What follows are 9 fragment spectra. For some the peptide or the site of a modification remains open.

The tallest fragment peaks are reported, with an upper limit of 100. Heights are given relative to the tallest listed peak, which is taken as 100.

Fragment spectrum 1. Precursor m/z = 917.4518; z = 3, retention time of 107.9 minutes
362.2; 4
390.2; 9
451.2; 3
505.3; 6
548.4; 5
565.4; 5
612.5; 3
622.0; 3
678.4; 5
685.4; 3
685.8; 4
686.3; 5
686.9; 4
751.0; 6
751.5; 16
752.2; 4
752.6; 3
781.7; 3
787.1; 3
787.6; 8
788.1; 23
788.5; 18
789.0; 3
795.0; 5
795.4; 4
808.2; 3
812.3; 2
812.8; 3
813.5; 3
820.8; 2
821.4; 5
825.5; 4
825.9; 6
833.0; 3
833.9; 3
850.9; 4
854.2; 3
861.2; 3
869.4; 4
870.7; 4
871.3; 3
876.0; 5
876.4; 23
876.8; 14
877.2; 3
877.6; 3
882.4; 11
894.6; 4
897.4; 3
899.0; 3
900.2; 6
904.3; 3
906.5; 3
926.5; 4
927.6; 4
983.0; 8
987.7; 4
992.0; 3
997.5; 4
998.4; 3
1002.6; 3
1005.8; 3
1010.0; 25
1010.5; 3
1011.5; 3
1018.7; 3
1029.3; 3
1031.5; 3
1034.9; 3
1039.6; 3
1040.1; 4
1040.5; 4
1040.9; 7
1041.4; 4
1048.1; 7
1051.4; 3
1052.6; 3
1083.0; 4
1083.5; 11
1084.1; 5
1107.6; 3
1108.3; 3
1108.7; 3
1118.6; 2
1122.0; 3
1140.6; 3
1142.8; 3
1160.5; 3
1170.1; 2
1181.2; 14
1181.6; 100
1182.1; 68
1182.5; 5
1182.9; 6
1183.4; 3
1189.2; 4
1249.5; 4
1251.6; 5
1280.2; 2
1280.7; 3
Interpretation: no reliable match

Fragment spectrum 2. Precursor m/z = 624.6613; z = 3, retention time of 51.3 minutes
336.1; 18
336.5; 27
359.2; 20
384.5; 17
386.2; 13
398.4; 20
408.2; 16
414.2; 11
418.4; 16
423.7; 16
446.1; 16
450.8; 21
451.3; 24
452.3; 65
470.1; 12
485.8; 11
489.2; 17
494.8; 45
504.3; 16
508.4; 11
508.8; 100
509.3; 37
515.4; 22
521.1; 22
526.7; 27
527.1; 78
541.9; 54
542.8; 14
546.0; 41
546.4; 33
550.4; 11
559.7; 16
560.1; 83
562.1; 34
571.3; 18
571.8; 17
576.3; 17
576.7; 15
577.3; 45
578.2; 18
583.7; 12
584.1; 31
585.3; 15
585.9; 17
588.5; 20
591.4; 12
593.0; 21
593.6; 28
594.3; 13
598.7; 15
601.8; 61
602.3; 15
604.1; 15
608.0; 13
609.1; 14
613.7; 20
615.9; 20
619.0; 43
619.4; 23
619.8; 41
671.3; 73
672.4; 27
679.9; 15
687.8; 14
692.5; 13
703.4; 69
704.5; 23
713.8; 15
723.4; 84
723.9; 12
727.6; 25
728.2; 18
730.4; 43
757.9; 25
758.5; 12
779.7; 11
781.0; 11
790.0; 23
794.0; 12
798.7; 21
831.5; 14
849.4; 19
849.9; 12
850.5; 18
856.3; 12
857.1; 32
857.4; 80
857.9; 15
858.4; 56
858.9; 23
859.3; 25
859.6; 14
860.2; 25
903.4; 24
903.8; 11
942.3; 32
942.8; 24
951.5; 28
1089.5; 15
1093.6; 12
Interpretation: no confident match

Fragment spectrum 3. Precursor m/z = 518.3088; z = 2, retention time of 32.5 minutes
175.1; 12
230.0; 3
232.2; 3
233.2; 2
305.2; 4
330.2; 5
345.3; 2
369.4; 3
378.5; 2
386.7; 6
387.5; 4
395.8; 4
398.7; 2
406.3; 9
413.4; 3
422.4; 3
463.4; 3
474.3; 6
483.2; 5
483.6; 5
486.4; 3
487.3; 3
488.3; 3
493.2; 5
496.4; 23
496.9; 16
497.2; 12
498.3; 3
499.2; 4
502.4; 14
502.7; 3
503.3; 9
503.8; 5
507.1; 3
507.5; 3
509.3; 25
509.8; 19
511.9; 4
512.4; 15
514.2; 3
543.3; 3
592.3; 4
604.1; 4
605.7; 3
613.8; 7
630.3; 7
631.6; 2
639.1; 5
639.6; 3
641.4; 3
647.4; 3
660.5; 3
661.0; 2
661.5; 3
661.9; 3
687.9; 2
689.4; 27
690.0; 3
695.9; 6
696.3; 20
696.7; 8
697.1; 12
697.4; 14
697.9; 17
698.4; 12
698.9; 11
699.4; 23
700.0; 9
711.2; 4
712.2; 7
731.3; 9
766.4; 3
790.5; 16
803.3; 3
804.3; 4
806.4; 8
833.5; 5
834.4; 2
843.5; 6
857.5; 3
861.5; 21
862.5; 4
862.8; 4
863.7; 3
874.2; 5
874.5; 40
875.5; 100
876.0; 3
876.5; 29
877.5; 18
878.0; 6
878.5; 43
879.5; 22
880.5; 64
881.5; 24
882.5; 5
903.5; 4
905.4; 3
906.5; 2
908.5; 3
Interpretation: [+304.2071]-TSPVTAR - 55%
What each peak is: 175.1: y1+, 406.3: b1+, 493.2: b2+, 509.3: parent-H2O++, 543.3: y5+, 630.3: y6+, 689.4: b4+, 790.5: b5+, 843.5: b6-H2O+, 861.5: b6+, 862.5: b6+ iso1

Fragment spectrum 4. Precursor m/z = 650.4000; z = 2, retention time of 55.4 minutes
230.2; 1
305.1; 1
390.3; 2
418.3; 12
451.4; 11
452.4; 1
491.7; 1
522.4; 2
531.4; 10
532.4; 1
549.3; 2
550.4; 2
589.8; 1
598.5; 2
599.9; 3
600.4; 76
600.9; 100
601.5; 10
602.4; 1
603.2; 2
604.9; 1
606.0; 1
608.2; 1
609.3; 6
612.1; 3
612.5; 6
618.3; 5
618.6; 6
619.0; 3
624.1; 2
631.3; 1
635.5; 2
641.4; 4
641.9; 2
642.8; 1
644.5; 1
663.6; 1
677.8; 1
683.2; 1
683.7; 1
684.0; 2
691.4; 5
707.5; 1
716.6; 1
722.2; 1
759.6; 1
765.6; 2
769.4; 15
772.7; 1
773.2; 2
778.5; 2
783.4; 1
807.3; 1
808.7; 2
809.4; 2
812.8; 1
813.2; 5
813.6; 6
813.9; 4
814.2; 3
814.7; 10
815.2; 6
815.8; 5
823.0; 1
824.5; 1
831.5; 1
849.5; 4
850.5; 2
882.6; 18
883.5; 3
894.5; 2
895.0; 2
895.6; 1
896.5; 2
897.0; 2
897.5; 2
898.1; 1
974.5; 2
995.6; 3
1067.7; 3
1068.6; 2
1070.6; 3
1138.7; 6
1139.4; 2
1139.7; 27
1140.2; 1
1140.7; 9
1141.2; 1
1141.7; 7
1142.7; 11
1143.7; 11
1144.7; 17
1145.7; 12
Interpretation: [+304.2071]-IMASAAK[+304.2071] - 25%; [+304.2071]-LGATMAK[+304.2071] - 5%
What each peak is for the leading candidate: 418.3: b1+, 451.4: y1+, 452.4: y1+ iso1, 522.4: y2+, 531.4: b2-H2O+, 532.4: b2-H2O+ iso1, 641.4: parent-H2O++, 778.5: b5+, 849.5: b6+, 850.5: b6+ iso1, 882.6: y6+, 883.5: y6+ iso1

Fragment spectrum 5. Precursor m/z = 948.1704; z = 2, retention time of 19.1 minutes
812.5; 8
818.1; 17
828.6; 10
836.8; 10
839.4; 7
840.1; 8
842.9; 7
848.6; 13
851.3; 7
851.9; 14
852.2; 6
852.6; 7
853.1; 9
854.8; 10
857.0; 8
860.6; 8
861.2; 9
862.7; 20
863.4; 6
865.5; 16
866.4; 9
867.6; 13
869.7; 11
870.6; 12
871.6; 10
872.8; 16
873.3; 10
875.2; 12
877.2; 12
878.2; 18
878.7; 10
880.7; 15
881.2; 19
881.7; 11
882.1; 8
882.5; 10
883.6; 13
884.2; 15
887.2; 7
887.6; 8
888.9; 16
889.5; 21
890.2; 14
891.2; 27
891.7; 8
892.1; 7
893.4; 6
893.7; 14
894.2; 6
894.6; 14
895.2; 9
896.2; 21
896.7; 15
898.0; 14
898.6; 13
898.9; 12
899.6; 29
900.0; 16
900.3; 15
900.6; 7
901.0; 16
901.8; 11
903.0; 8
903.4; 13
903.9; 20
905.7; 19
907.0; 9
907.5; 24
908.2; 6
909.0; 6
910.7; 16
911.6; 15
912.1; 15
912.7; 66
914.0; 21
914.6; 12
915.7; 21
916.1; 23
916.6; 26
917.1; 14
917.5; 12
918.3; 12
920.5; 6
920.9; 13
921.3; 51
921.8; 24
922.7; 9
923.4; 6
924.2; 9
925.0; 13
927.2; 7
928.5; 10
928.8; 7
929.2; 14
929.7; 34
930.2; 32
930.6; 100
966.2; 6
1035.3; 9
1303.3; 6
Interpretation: none found

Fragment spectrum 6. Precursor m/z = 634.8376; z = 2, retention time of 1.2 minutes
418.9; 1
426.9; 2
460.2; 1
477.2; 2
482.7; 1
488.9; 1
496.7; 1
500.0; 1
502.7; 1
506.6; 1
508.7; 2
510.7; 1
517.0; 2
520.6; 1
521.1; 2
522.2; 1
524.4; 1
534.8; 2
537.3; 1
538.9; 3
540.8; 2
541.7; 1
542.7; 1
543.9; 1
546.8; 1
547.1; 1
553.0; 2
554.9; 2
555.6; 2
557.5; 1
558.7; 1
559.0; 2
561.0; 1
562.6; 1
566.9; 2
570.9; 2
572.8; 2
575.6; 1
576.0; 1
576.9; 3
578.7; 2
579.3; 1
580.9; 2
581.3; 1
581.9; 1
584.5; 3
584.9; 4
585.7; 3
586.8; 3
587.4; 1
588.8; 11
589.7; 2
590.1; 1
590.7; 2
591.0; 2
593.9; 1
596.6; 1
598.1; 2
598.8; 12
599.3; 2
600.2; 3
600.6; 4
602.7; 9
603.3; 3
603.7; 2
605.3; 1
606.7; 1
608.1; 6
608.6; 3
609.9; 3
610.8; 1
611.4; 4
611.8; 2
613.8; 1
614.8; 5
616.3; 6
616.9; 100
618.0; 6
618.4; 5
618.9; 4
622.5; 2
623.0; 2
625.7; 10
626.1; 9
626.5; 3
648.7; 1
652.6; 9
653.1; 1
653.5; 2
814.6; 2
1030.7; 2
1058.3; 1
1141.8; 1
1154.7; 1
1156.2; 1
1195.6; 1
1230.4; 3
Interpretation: not identified

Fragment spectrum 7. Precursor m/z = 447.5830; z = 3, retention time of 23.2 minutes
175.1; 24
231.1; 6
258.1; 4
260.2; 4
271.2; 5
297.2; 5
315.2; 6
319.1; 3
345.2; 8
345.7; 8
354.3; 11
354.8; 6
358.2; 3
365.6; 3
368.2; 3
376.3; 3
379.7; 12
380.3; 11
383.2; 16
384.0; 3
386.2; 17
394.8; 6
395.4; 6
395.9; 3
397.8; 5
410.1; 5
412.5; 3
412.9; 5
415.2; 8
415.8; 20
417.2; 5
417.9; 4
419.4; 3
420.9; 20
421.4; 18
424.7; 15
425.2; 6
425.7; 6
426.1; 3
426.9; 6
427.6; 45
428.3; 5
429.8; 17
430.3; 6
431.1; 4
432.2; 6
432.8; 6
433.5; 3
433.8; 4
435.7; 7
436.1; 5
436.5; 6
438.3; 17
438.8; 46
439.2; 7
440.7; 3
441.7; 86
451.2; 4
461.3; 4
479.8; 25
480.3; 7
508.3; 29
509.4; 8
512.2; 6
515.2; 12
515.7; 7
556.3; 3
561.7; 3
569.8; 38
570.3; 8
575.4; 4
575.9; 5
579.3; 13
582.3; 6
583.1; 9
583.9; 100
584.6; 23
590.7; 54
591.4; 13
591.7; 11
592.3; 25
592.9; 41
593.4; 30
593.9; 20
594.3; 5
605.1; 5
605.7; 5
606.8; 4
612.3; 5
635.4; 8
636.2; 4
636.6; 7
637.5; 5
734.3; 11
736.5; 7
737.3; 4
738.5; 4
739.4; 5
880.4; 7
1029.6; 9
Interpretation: [+304.2071]-RPAEAEAHR - 70%
What each peak is: 175.1: y1+, 379.7: b4++, 383.2: y3+, 441.7: parent-H2O+++, 461.3: b1+, 479.8: b6++, 512.2: y4+, 515.2: b7++, 583.1: y5+, 583.9: b8++, 880.4: y8+, 1029.6: b7+

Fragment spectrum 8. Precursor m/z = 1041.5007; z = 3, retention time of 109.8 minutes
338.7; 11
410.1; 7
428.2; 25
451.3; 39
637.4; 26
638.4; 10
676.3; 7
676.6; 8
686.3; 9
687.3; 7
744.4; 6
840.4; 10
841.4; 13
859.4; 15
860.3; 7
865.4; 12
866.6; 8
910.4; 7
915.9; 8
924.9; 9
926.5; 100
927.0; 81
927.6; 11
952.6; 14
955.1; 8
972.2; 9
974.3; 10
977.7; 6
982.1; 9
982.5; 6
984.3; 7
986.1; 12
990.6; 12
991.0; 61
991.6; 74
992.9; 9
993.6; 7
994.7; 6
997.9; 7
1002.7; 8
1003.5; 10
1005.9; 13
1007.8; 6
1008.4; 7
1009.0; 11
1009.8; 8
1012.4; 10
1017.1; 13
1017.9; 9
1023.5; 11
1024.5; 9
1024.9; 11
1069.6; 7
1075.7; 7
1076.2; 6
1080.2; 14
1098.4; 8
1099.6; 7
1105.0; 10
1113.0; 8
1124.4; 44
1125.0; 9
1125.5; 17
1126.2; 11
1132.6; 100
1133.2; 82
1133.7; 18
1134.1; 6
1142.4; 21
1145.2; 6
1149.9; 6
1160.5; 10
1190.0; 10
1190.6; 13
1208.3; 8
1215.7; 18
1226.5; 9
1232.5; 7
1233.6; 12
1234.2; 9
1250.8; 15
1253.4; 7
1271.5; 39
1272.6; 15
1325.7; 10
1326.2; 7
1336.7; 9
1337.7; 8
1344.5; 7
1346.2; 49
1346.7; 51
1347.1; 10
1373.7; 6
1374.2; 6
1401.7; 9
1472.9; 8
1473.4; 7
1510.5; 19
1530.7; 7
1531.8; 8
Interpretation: [+42.0106]-MEEPQSDPSVEPPLSQETFSDLWK[+304.2071] - 90%
Precursor mass error: +1.3 ppm; Intensity explained: 40%; Bonds covered: 10 of 23; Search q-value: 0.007
What each peak is: 451.3: y1+, 637.4: y2+, 638.4: y2+ iso1, 744.4: b6+, 841.4: b7-H2O+, 859.4: b7+, 860.3: b7+ iso1, 926.5: y13++, 952.6: y5+, 982.1: y14-H2O++, 991.0: y14++, 1003.5: b18-H2O++, 1012.4: b18++, 1124.4: b10-H2O+, 1132.6: y17++, 1142.4: b10+, 1190.0: y18++, 1233.6: y19++, 1253.4: b11-H2O+, 1271.5: b11+, 1272.6: b11+ iso1, 1336.7: b23++, 1346.2: y21++, 1401.7: y22-H2O++

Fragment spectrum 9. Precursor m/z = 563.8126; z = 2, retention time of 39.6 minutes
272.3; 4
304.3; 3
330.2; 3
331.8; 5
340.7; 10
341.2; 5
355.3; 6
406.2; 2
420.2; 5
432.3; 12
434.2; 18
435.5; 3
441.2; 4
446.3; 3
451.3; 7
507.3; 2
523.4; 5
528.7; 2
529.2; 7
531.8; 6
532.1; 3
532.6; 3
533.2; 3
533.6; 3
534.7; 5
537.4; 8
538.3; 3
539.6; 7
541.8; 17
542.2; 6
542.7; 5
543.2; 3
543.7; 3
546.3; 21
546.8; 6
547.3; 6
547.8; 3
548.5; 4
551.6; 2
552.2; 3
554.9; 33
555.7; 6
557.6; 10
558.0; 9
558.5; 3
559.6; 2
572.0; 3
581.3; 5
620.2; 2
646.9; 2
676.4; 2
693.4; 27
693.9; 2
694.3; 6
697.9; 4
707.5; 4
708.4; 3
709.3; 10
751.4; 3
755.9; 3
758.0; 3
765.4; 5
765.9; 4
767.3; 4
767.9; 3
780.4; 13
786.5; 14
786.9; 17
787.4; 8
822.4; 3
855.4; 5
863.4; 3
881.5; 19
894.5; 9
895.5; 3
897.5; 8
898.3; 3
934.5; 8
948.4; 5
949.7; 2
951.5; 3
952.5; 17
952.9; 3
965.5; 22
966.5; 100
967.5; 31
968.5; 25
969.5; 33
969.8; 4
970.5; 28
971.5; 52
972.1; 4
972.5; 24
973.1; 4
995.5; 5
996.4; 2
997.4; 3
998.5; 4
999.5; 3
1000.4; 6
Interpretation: [+304.2071]-EFQATAR - 90%
Precursor mass error: +0.3 ppm; Intensity explained: 20%; Bonds covered: 6 of 6; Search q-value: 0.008
What each peak is: 434.2: b1+, 546.3: y5+, 554.9: parent-H2O++, 581.3: b2+, 676.4: y6-NH3+, 693.4: y6+, 709.3: b3+, 780.4: b4+, 863.4: b5-H2O+, 881.5: b5+, 934.5: b6-H2O+, 952.5: b6+

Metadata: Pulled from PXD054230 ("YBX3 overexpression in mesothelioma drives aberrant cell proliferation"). Organism of origin: Homo sapiens. Conditions of this sample: material: cultured cells; mixed conditions: mesothelioma patient-derived cell lines 7T, 8T, 13T and healthy primary control cells. Proteolysis was carried out with trypsin. Run on Orbitrap Fusion Lumos, fragmented with CID. Expect fragment mass errors of up to 0.5 m/z.